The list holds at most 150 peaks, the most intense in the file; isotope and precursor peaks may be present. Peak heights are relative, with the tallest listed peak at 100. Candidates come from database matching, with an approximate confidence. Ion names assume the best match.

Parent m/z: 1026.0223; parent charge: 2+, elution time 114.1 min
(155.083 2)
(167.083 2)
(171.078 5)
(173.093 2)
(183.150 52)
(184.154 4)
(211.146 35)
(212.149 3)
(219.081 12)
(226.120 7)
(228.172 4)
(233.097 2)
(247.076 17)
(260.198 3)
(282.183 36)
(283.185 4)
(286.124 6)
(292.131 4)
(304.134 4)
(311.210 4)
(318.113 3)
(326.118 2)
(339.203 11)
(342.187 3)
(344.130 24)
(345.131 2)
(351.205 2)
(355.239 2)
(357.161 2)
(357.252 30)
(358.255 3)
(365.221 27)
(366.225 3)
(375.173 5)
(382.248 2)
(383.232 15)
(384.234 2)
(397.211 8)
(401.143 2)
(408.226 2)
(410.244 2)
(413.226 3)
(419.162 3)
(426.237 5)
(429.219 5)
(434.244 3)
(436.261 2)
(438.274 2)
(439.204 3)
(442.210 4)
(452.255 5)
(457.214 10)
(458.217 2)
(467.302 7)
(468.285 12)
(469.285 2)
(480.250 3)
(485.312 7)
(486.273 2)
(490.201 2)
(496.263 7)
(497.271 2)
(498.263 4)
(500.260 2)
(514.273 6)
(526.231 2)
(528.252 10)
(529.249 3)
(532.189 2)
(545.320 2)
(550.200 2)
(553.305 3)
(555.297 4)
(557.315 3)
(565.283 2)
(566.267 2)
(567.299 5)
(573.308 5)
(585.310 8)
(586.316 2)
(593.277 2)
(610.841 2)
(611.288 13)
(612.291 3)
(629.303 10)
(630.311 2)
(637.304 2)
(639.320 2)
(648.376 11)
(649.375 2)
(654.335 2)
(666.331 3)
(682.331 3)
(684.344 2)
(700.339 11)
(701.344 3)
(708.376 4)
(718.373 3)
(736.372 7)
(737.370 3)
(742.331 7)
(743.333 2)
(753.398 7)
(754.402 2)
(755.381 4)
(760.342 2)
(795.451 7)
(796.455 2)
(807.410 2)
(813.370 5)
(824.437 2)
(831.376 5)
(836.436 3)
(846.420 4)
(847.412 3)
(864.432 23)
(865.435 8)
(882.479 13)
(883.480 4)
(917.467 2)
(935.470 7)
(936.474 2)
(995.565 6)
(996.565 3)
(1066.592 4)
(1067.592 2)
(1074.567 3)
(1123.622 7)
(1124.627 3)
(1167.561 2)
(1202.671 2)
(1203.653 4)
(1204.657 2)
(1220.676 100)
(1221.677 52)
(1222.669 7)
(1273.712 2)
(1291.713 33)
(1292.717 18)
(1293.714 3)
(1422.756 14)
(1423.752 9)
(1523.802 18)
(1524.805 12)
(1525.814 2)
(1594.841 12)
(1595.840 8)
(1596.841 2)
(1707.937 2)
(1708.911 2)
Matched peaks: y2 260.198; y3 357.252; y4 485.312; y5 648.376; y6 795.451; y7 882.479; y8 995.565; y9 1066.592; y10 1123.622; y11 1220.676; y11^2+ 610.841; y12 1291.713; y13 1422.756; y14 1523.802; y15 1594.841; y16 1707.937; b2 247.076; b3 344.130; b4 457.214; b5 528.252; b6 629.303; b7 760.342; b8 831.376; y4-H2O 467.302; y4-NH3 468.285; y10-H2O^2+ 553.305; y11-H2O 1202.671; y11-NH3 1203.653; y12-H2O 1273.712; y14-H2O^2+ 753.398; b3-H2O 326.118; b4-H2O 439.204; b6-H2O 611.288; b7-H2O 742.331; b8-H2O 813.370; a2 219.081; a4 429.219; a5 500.260; int PG 155.083; int AT 173.093; int PI-CO 183.150; int PI 211.146; int QP 226.120; int TM 233.097; int PIA 282.183; int ATM-H2O 286.124; int YQ 292.131; int ATM 304.134; int QPL 339.203; int MPI 342.187; int MAPG 357.161; int ATMA 375.173; int PIAT 383.232; int MPIA 413.226; int PGALS 426.237; int PIATM 514.273; int SFYQ 526.231; int PGALSF 573.308; int PIATMA 585.310; int PI-CO isotope 184.154; int PI isotope 212.149; int PIA isotope 283.185; b3 isotope 345.131; y3 isotope 358.255; int PIAT isotope 384.234; b4 isotope 458.217; y4-NH3 isotope 469.285; int PIATMA isotope 586.316; b6-H2O isotope 612.291; b6 isotope 630.311; y5 isotope 649.375; b7-H2O isotope 743.333; y6 isotope 796.455; y7 isotope 883.480; y8 isotope 996.565; y9 isotope 1067.592; y10 isotope 1124.627; y11-NH3 isotope 1204.657; y11 isotope 1221.677; y12 isotope 1292.717; y12 2nd isotope 1293.714; y13 isotope 1423.752; y14 isotope 1524.805; y14 2nd isotope 1525.814; y15 isotope 1595.840; y15 2nd isotope 1596.841
Candidate: DMPIATMAPGALSFYQPLK, 99%
Modified residues: none; Formula: C94H147N21O26S2; Monoisotopic mass: 2050.0268 Da; Precursor mass error: +1.6 ppm; Share of listed intensity explained: 76%; Backbone bonds with an ion: 16 of 18; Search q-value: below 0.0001; Measured neutral mass: 2050.030 Da; Order taken from the database: D1-M2, L18-K19

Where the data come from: Sample organism: Bombyx mori. Recorded for this sample: material: whole animal; time: egg, freshly laid (white); stage: egg. The digesting enzyme was trypsin. The spectra come from Orbitrap Exploris 480, and fragmentation was by HCD.